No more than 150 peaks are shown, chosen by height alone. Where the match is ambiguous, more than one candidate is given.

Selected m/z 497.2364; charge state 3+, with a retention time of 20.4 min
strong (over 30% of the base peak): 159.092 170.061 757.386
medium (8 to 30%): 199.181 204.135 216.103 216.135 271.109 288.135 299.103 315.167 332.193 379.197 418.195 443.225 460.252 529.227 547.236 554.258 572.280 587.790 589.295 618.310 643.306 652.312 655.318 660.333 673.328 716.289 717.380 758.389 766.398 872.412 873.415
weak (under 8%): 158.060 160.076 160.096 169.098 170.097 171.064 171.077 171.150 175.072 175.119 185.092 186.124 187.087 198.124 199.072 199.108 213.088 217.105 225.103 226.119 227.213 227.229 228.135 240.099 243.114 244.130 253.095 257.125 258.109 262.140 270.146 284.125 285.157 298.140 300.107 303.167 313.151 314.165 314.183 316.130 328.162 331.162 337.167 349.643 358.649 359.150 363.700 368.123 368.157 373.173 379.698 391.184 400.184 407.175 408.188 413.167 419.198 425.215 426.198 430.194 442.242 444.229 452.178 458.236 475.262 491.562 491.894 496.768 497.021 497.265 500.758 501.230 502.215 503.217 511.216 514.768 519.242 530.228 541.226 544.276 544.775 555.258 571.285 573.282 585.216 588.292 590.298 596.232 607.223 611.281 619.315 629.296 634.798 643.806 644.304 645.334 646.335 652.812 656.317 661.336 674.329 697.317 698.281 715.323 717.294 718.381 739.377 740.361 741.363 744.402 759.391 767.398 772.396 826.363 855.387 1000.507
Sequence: WESSKDPAEQQGK
Reliability: very strong, 99%
Chemical formula: C63H96N18O24
Calculated monoisotopic mass: 1488.6845 Da
Mass error: +1.9 ppm
Cleavages seen: 11 of 12
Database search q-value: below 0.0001
Neutral mass: 1488.687 Da
Stretches of unproven order: G12-K13
Peaks accounted for:
m/z 159.092: immonium W
m/z 160.096: immonium W isotope
m/z 169.098: int PA
m/z 175.072: int SS
m/z 185.092: int DP-CO
m/z 186.124: y2-H2O+
m/z 198.124: int SK-H2O
m/z 204.135: y2+
m/z 213.088: int DP
m/z 216.135: int SK
m/z 240.099: int EQ-H2O
m/z 244.130: int KD
m/z 257.125: int QQ
m/z 258.109: int EQ
m/z 284.125: int DPA
m/z 285.157: int SSK-H2O
m/z 288.135: a2+
m/z 298.140: int PAE
m/z 303.167: int SSK
m/z 313.151: int SKD-H2O
m/z 314.183: y3-H2O+
m/z 315.167: y3-NH3+
m/z 316.130: b2+
m/z 331.162: int SKD
m/z 332.193: y3+
m/z 358.649: b6-NH3++
m/z 359.150: b6-NH3++ isotope
m/z 379.197: y7++
m/z 379.698: y7++ isotope
m/z 407.175: b7-NH3++
m/z 413.167: int DPAE
m/z 418.195: int SSKD
m/z 419.198: int SSKD isotope
m/z 426.198: int PAEQ
m/z 442.242: y4-H2O+
m/z 443.225: y4-NH3+
m/z 444.229: y4-NH3+ isotope
m/z 460.252: y4+
m/z 491.562: p-NH3+++
m/z 491.894: p-NH3+++ isotope
m/z 500.758: y9++
m/z 544.276: y10++
m/z 544.775: y10++ isotope
m/z 554.258: int PAEQQ
m/z 555.258: int PAEQQ isotope
m/z 571.285: y5-H2O+
m/z 587.790: y11++
m/z 588.292: y11++ isotope
m/z 589.295: y5+
m/z 590.298: y5+ isotope
m/z 611.281: int PAEQQG
m/z 643.306: y6-NH3+
m/z 644.304: y6-NH3+ isotope
m/z 652.312: y12++
m/z 652.812: y12++ isotope
m/z 660.333: y6+
m/z 661.336: y6+ isotope
m/z 716.289: b6-NH3+
m/z 717.294: b6-NH3+ isotope
m/z 739.377: y7-H2O+
m/z 740.361: y7-NH3+
m/z 741.363: y7-NH3+ isotope
m/z 757.386: y7+
m/z 758.389: y7+ isotope
m/z 759.391: y7+ 2nd isotope
m/z 855.387: y8-NH3+
m/z 872.412: y8+
m/z 873.415: y8+ isotope
m/z 1000.507: y9+
Probably mixed in: REATNTVVVQEDK (3+), giving y2+ 262.140, y3+ 391.184, b4+ 458.236, y4+ 519.242, b5+ 572.280, y5+ 618.310, b6+ 673.328, y6+ 717.380, b7+ 772.396

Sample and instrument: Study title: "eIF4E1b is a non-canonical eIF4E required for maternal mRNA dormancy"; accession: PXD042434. Origin (species): Danio rerio. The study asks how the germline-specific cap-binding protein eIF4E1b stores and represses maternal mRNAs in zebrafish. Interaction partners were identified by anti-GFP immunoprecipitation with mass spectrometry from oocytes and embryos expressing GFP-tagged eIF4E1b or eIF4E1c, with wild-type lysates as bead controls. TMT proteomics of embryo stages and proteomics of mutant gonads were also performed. Digest: trypsin. Note that fragmentation was by HCD.